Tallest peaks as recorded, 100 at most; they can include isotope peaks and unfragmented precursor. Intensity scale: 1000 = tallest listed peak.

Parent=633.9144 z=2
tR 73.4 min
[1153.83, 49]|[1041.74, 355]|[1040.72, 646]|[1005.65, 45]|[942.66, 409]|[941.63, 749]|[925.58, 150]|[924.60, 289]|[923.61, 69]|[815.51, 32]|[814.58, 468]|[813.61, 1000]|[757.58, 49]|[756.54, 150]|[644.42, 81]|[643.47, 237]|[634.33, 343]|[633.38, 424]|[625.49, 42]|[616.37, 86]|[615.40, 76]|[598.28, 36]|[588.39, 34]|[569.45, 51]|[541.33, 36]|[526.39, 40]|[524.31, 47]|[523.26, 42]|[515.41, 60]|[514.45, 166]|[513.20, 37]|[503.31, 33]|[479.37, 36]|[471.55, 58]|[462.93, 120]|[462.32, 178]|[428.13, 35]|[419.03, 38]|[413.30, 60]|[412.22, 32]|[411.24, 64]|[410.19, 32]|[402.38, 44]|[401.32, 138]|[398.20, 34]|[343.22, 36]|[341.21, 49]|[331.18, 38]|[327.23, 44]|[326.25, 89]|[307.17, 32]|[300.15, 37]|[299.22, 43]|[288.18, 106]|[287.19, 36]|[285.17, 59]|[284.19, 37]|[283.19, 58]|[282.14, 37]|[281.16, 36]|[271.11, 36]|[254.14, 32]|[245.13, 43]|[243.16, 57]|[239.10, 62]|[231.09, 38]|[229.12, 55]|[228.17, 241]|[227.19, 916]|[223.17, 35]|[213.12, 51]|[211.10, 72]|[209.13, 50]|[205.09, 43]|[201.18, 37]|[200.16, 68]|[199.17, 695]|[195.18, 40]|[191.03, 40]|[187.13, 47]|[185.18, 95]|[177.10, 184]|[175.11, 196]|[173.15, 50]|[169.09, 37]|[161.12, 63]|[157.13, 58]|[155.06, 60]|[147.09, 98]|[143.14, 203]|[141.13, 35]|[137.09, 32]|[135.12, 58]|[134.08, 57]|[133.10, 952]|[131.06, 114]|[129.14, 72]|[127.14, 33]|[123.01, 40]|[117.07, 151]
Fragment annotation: 175.11 -> y1, 288.18 -> y2, 401.32 -> y3, 514.45 -> y4, 643.47 -> y5, 756.54 -> y6, 813.61 -> y7, 941.63 -> y8, 1040.72 -> y9, 1153.83 -> y10, 227.19 -> b2, 326.25 -> b3, 157.13 -> y1-H2O, 923.61 -> y8-H2O, 924.60 -> y8-NH3, 462.32 -> y8-H2O(2+), 209.13 -> b2-H2O, 199.17 -> a2, 402.38 -> y3+i, 515.41 -> y4+i, 644.42 -> y5+i, 757.58 -> y6+i, 814.58 -> y7+i, 925.58 -> y8-NH3+i, 942.66 -> y8+i, 1041.74 -> y9+i
Candidate: LLVQGLEIILR (99%)
Formula: C59H107N15O15
Theoretical neutral mass: 1265.8071 Da
Mass error: +5.6 ppm
Share of listed intensity explained: 56%
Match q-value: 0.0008
From protein: Paraflagellar rod protein (Tb03.5L5.480, Q580U4)
Position in protein: 447-457
Observed mass: 1265.814 Da

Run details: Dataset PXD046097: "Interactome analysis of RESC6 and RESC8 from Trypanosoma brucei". Species of origin: Trypanosoma brucei. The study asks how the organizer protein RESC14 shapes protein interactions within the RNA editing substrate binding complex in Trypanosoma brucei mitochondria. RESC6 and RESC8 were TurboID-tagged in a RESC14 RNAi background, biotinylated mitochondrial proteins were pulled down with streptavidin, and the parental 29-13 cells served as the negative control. Sample details: strain: procyclic form 29-13; material: mitochondrial extract; extract: streptavidin pulldown of biotinylated proteins; genotype: RESC6-TurboID, RESC14 RNAi. Enzyme: trypsin. Fragmentation was carried out by HCD, with Orbitrap Fusion Lumos as the instrument. MS2 resolution: low (0.5 m/z tolerance).